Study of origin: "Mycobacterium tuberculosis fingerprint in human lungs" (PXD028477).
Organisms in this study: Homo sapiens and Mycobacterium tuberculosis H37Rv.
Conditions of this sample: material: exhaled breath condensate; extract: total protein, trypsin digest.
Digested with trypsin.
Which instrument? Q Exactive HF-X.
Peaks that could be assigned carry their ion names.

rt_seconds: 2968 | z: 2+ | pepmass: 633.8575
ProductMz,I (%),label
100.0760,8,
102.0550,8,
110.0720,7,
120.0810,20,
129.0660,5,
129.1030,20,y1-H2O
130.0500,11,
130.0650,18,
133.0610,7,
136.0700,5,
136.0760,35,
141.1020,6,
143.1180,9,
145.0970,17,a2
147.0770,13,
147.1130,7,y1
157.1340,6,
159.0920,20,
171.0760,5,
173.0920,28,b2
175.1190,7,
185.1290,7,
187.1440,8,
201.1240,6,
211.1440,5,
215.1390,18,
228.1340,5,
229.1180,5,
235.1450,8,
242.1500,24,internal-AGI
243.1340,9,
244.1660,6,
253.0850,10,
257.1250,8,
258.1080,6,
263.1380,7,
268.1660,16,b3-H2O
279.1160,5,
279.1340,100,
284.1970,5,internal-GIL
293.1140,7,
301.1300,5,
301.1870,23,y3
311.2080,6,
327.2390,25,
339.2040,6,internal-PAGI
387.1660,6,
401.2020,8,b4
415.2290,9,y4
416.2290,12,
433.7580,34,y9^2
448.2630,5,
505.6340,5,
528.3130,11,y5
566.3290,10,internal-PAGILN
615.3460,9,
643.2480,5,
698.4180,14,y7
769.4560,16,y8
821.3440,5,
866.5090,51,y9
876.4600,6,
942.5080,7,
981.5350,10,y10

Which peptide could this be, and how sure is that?
ATLDPAGILNPGK (99%)

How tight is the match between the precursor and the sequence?
Theoretical m/z 633.8563; mass error +2.0 ppm.

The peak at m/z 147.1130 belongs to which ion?
That's y1 at m/z 147.1130, in other words the last residue (K), charge 1+.

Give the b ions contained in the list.
b2 and b4.